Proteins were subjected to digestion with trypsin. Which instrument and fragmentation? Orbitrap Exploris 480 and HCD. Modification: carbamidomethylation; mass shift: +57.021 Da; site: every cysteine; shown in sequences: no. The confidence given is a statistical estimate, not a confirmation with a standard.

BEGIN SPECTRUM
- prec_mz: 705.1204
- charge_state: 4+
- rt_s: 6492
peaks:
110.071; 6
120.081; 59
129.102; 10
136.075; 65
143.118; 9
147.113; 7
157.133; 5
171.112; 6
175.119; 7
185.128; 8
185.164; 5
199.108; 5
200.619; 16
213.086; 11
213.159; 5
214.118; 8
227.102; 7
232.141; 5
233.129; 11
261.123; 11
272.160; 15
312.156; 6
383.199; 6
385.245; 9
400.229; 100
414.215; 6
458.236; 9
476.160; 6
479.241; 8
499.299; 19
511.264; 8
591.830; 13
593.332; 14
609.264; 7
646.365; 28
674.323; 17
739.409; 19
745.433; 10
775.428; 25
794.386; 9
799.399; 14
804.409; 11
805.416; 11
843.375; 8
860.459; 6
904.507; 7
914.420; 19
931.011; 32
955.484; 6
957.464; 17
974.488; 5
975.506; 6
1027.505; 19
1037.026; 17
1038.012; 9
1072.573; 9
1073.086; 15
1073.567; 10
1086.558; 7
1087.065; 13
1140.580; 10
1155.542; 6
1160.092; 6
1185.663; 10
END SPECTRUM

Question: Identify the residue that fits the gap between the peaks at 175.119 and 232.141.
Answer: For a gap of 57.022, the match is glycine (G), with residue mass 57.021.

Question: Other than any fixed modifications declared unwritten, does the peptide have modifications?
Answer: No reportable modification.

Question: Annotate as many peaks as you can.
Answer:
110.071: immonium H
120.081: immonium F
136.075: immonium Y
171.112: int(PT-CO)
175.119: y1
199.108: int(PT)
200.619: y4 2+
213.086: int(DP)
227.102: int(EP)
232.141: y2
233.129: a2
261.123: b2
312.156: int(PDV)
383.199: y4-NH3
400.229: y4
414.215: int(YIH)
499.299: y5
511.264: int(PYIH)
646.365: y6
674.323: b5
745.433: y7
775.428: y14 2+
860.459: y8
931.011: y17 2+
1037.026: b18 2+
1072.573: y20 2+
1086.558: b19 2+
1087.065: b19 2+ isotope
1155.542: b10
1160.092: b20 2+

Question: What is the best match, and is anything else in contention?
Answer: {"YPYIHPADPTIPREPLPDVFVPAGR": "99%"}

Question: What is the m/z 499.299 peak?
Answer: m/z: 499.299 | Ion: y5 | Description: the last 5 residues (VPAGR), charge 1+

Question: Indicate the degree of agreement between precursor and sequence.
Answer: The theoretical value, m/z 705.1235, yields a relative error of -4.4 ppm.

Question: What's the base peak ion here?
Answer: m/z 400.229 is assigned as y4, that is, the last 4 residues (PAGR), charge 1+.